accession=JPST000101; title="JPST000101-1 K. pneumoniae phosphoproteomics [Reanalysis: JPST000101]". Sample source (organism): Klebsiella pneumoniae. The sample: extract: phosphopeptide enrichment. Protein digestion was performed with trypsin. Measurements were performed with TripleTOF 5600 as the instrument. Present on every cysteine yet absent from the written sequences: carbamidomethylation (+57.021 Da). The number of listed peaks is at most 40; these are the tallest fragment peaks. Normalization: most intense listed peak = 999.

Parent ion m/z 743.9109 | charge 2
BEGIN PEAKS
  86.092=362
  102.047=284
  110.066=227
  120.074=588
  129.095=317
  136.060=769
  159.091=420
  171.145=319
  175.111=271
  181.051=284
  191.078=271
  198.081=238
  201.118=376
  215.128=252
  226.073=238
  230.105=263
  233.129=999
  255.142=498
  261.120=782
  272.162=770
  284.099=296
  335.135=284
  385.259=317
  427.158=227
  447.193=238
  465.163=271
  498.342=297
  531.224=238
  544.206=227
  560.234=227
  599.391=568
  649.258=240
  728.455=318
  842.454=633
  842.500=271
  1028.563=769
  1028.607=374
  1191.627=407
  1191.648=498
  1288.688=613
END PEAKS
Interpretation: VVPYWNETILPR (prob. 99%)
Modified residues: none | Calculated monoisotopic mass: 1485.7980 Da | Mass error: +6.2 ppm | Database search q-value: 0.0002 | Organism: Klebsiella pneumoniae | Measured neutral mass: 1485.807 Da
Labelled peaks:
385.259  y3+
498.342  y4+
599.391  y5+
1028.563  y8+
1191.627  y9+
1288.688  y10+
531.224  WNET internal
159.091  imm W